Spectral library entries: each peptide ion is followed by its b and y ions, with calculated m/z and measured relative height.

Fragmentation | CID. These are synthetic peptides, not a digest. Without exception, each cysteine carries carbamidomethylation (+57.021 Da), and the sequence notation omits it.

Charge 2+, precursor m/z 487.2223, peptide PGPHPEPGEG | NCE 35
898.405/1 "b9"
819.363/1 "y8"
769.363/5 "b8"
712.341/2 "b7"
615.289/59 "b6"
585.251/46 "y6"
449.706/100 "b9²⁺"
438.696/2 "y9²⁺"
410.185/6 "y8²⁺"
389.193/66 "b4"
385.185/6 "b8²⁺"
361.659/8 "y7²⁺"
359.156/64 "y4"
356.674/3 "b7²⁺"
262.103/2 "y3"
243.627/2 "b5²⁺"
205.082/3 "y2"

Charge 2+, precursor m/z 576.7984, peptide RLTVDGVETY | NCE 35
971.516/23 "b9"
870.468/40 "b8"
741.425/33 "b7"
683.288/4 "y6"
642.357/2 "b6"
585.336/4 "b5"
568.261/100 "y5"
486.261/42 "b9²⁺"
470.309/6 "b4"
435.738/5 "b8²⁺"
412.171/11 "y3"
371.240/3 "b3"
283.129/21 "y2"
182.081/11 "y1"

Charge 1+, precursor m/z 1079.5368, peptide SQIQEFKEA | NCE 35
992.505/1 "y8"
990.489/100 "b8"
864.446/10 "y7"
861.446/8 "b7"
751.362/5 "y6"
733.352/29 "b6"
623.304/6 "y5"
586.283/14 "b5"
494.261/7 "y4"
457.241/3 "b4"
347.193/2 "y3"

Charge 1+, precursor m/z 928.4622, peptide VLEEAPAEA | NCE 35
839.415/100 "b8"
829.394/8 "y8"
716.310/4 "y7"
710.372/18 "b7"
639.335/7 "b6"
587.267/8 "y6"
542.282/25 "b5"
471.245/1 "b4"
458.225/10 "y5"
387.187/48 "y4"

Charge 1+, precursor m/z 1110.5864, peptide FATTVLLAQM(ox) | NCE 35
945.540/94 "b9"
892.481/14 "y8"
817.482/100 "b8"
791.433/8 "y7"
746.445/64 "b7"
690.385/11 "y6"
633.361/23 "b6"
591.317/45 "y5"
520.277/6 "b5"
478.233/32 "y4"
365.149/5 "y3"

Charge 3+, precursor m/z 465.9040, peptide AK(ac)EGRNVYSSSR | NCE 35
797.426/11 "b7"
698.347/8 "y6"
662.834/4 "y11²⁺"
599.278/70 "y5"
584.315/4 "b5"
577.781/100 "y10²⁺"
524.265/4 "b9²⁺"
513.260/38 "y9²⁺"
484.749/2 "y8²⁺"
480.749/8 "b8²⁺"
436.215/59 "y4"
399.217/65 "b7²⁺"
371.193/9 "b3"
349.183/18 "y3"
300.143/7 "y5²⁺"
292.661/1 "b5²⁺"
262.151/1 "y2"
242.150/21 "b2"
214.611/2 "b4²⁺"
186.100/1 "b3²⁺"

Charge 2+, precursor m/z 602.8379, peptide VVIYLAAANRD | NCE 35
1006.532/7 "y9"
915.530/3 "b9"
893.448/9 "y8"
801.487/17 "b8"
730.384/24 "y7"
659.413/15 "b6"
617.300/20 "y6"
588.376/14 "b5"
553.304/1 "y10²⁺"
546.263/21 "y5"
536.319/100 "b10²⁺"
503.769/6 "y9²⁺"
475.292/23 "b4"
447.227/2 "y8²⁺"
404.189/17 "y3"
312.228/3 "b3"
290.146/2 "y2"
199.144/3 "b2"

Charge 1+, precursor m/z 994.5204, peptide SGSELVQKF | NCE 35
907.488/4 "y8"
850.467/16 "y7"
829.441/59 "b8"
763.435/9 "y6"
701.346/83 "b7"
634.392/39 "y5"
573.288/100 "b6"
521.308/40 "y4"
474.219/54 "b5"
422.240/33 "y3"
361.135/7 "b4"
294.181/5 "y2"